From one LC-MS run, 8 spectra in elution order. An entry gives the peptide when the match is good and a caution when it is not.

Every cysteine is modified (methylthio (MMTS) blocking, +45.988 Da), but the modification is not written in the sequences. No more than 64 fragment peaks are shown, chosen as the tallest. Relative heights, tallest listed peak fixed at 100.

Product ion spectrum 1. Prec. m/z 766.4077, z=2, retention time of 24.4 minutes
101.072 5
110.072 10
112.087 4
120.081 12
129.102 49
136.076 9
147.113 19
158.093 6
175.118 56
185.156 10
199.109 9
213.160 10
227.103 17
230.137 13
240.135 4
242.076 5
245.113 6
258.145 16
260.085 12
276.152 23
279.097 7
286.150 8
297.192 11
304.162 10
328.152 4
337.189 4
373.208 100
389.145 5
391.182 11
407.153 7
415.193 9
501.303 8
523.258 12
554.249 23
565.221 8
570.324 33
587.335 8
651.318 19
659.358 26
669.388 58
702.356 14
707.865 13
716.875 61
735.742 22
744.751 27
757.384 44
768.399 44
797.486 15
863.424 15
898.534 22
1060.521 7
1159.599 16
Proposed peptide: VN[+0.9840]GSFQTKPAKPEK, probability 0.99
Intensity explained: 54%; Protein's organism: Gallus gallus
Peak annotations:
101.072 immonium Q
120.081 immonium F
129.102 y1-H2O
147.113 y1
199.109 int PE-CO
227.103 int PE
242.076 int N[+0.9840]GS-H2O
258.145 y2-H2O
260.085 int N[+0.9840]GS
276.152 y2
297.192 int KPA
373.208 y3
407.153 int N[+0.9840]GSF
501.303 y4
587.335 y10++
659.358 y12++
669.388 y6
707.865 y13-H2O++
716.875 y13++
797.486 y7
863.424 b8
898.534 y8
1159.599 b11

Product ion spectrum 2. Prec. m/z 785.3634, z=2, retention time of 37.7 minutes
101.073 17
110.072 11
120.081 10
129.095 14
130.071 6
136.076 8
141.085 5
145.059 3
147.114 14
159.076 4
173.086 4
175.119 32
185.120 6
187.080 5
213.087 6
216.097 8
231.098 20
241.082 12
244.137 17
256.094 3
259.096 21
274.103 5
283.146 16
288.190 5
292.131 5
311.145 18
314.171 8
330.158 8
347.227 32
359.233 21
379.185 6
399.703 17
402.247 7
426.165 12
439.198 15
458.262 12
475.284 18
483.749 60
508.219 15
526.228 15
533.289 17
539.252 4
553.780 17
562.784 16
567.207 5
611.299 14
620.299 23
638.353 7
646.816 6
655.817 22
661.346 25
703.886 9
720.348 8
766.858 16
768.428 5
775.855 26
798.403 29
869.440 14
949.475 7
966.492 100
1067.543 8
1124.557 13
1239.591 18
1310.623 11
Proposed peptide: EEAN[+0.9840]GTPAHQMNLR selected as M+1, probability 0.90
Intensity explained: 57%; Protein's organism: Gallus gallus
Peak annotations:
110.072 immonium H
159.076 int GT
175.119 y1
231.098 a2
241.082 b2-H2O
256.094 int N[+0.9840]GT-H2O
259.096 b2
274.103 int N[+0.9840]GT
402.247 y3
483.749 y8++
533.289 y4
553.780 y10-H2O++
562.784 y10++
611.299 y11-H2O++
620.299 y11++
646.816 y12-H2O++
655.817 y12++
661.346 y5
775.855 precursor-H2O++
798.403 y6
869.440 y7
949.475 y8-NH3
966.492 y8
1067.543 y9
1124.557 y10
1239.591 y11
1310.623 y12

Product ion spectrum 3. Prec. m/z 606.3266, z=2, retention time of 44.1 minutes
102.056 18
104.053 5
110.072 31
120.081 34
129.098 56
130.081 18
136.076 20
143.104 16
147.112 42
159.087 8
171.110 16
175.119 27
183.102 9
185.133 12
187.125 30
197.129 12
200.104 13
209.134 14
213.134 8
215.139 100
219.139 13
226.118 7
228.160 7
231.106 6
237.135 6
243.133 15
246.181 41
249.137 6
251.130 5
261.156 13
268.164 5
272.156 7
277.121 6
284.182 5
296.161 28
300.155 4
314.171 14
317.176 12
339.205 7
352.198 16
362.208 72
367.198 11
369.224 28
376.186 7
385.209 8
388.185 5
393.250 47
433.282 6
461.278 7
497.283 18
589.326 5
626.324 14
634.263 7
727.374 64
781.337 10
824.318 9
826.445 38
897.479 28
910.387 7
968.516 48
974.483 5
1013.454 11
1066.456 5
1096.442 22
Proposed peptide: EIAAVTEQPPR selected as M+1, probability 0.99
Intensity explained: 40%; Protein's organism: Gallus gallus
Peak annotations:
102.056 a1
175.119 y1
215.139 a2
243.133 b2
296.161 b3-H2O
314.171 b3
352.198 y3-NH3
367.198 b4-H2O
369.224 y3
385.209 b4
497.283 y4
626.324 y5
727.374 y6
826.445 y7
897.479 y8
968.516 y9

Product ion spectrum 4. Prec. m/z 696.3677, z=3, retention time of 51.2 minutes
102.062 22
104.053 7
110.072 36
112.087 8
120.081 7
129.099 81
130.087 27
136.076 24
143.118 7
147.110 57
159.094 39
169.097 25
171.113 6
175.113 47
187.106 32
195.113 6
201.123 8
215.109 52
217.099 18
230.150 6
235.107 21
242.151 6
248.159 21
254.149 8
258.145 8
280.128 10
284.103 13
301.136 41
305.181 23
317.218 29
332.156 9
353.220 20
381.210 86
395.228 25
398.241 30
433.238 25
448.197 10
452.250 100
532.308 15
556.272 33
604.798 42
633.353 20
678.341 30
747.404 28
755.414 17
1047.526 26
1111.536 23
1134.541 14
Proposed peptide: RPGVQRVDEGGWNTVQGTK selected as M+3, probability 0.90
Intensity explained: 25%; Protein's organism: Gallus gallus
Peak annotations:
112.087 immonium R-NH3
130.087 y1-NH3
147.110 y1
159.094 immonium W
230.150 y2-H2O
248.159 y2
254.149 int PGV
258.145 y5-NH3++
305.181 y3
433.238 y4
532.308 y5
633.353 y6
747.404 y7
1047.526 y10

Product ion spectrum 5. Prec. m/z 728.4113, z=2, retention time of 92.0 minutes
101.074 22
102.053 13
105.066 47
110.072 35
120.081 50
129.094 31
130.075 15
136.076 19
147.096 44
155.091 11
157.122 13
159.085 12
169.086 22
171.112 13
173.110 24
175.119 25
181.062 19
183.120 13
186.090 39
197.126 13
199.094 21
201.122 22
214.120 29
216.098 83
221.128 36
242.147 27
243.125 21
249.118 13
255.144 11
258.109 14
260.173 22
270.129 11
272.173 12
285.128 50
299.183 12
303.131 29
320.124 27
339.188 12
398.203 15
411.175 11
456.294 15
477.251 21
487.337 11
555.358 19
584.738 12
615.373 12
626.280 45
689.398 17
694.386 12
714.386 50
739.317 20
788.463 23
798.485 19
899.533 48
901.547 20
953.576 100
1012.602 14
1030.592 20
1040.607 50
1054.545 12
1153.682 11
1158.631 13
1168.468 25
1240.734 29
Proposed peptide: SQSLSPLQQNLLK, probability 0.70
Peak annotations:
216.098 b2
303.131 b3
398.203 b4-H2O
615.373 y5
694.386 int PLQQNL
953.576 y8
1040.607 y9
1153.682 y10
1240.734 y11

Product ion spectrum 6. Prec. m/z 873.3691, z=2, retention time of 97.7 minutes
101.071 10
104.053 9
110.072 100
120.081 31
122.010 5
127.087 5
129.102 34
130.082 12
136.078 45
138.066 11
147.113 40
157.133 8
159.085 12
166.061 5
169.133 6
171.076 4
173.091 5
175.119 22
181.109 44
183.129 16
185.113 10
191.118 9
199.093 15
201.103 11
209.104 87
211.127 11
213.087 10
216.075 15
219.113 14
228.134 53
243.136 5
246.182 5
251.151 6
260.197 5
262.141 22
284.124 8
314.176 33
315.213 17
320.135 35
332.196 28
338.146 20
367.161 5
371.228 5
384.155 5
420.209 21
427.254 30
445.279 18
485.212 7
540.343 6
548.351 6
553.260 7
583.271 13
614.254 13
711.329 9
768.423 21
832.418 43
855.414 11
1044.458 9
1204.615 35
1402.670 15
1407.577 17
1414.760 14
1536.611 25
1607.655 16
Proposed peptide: HAEFESLCAQYSADK selected as M+1, probability 0.99
Intensity explained: 50%; Protein's organism: Gallus gallus
Peak annotations:
101.071 immonium Q
110.072 immonium H
120.081 immonium F
129.102 y1-H2O
136.078 immonium Y
147.113 y1
181.109 a2
209.104 b2
262.141 y2
320.135 b3-H2O
338.146 b3
420.209 y4
485.212 b4
583.271 y5
614.254 b5
711.329 y6
1044.458 y9
1407.577 y12
1536.611 y13
1607.655 y14

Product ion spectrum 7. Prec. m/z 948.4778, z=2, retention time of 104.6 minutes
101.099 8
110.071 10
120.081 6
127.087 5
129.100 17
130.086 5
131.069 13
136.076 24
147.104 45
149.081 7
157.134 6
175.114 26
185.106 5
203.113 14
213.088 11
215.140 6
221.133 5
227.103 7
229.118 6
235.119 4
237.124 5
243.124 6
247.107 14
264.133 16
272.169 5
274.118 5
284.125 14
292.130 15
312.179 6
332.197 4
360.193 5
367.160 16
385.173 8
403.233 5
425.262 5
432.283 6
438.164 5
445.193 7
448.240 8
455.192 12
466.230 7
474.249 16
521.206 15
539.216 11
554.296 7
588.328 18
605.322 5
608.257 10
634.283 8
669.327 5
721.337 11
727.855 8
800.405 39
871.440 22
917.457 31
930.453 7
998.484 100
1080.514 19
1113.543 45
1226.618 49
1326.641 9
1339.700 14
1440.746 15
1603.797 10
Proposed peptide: QYYTLLNQAPDYLHR selected as M+1, probability 0.99
Intensity explained: 39%
Peak annotations:
110.071 immonium H
136.076 immonium Y
264.133 a2
274.118 b2-H2O
284.125 int APD
292.130 b2
312.179 y2
425.262 y3
438.164 b3-NH3
455.192 b3
539.216 b4-NH3
588.328 y4
669.327 b5
800.405 y6
871.440 y7
1113.543 y9
1226.618 y10
1339.700 y11
1440.746 y12
1603.797 y13

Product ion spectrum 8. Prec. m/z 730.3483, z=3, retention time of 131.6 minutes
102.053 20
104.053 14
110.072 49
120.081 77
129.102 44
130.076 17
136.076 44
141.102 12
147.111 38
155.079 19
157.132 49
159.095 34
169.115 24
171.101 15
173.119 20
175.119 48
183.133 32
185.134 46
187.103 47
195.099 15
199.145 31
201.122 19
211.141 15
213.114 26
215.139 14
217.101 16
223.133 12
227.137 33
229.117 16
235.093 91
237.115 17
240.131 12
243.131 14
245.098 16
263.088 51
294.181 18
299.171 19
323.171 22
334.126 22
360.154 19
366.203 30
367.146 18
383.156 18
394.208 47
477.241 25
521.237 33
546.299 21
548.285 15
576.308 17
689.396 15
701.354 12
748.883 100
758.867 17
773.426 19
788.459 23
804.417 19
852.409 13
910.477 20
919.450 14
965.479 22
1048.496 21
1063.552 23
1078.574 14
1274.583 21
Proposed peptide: PGPAAPGPGPDPEESYDFLFK selected as M+1, probability 0.90
Intensity explained: 22%; Protein's organism: Gallus gallus
Peak annotations:
120.081 immonium F
129.102 y1-H2O
136.076 immonium Y
147.111 y1
155.079 b2
294.181 y2
323.171 b4
394.208 b5
548.285 b7
919.450 y7
1048.496 y8
1274.583 y10

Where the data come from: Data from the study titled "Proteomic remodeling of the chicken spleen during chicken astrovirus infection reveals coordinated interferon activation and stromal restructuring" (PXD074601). Source organism: Gallus gallus. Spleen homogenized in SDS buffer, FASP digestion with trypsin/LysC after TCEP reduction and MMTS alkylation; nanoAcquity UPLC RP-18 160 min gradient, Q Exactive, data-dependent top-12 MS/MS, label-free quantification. Protease for the digest: trypsin. The mass spectrometer was Q Exactive.